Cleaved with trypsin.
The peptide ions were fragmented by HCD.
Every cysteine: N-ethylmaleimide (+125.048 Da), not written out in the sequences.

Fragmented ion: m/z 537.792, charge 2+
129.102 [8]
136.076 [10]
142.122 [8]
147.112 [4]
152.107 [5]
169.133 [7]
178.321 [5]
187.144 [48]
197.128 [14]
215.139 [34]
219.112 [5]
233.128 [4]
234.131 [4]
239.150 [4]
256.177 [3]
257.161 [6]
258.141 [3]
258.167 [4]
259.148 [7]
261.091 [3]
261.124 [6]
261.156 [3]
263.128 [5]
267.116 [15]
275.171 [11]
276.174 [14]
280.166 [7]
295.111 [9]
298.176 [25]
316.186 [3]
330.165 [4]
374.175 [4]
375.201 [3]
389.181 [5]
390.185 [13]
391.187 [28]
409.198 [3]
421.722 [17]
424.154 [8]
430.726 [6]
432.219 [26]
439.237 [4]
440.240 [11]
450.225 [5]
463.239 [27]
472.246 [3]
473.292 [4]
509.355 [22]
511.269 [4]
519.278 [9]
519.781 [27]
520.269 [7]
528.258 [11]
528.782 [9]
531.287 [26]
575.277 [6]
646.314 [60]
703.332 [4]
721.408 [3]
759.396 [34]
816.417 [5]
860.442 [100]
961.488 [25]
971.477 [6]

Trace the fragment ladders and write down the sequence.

For the precursor at m/z 537.792 in charge state 2+, the neutral mass is 1073.569 Da.

y-ion series, C-terminus onward, starting at 19.018 (water plus a proton):
y1 147.112: +128.094 = K
y2 261.156: +114.044 = N
y3 375.201: +114.045 = N
y4 432.219: +57.018 = G
y5 531.287: +99.068 = V
y6 646.314: +115.027 = D
y7 759.396: +113.082 = L/I
y8 860.442: +101.046 = T
y9 961.488: +101.046 = T
Delta mass, final y ion to intact peptide (MH+): 113.09 = L/I

Starting from a proton (1.007), the b series reads from the N-terminus:
b2 215.139: +214.132 = possibly L/I + T (order not shown)
b3 316.186: +101.047 = T

We match the spectrum to LTTLDVGNNK, calculated mass 1073.572 Da. Telling L from I takes more than these masses.

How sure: 99%
Fragment matches:
129.102 → y1-H2O
147.112 → y1
187.144 → a2
197.128 → b2-H2O
215.139 → b2
261.156 → y2
298.176 → b3-H2O
316.186 → b3
330.165 → int TLD
375.201 → y3
421.722 → y8-H2O++
430.726 → y8++
432.219 → y4
472.246 → y9-H2O++
528.782 → parent-H2O++
531.287 → y5
646.314 → y6
759.396 → y7
860.442 → y8
961.488 → y9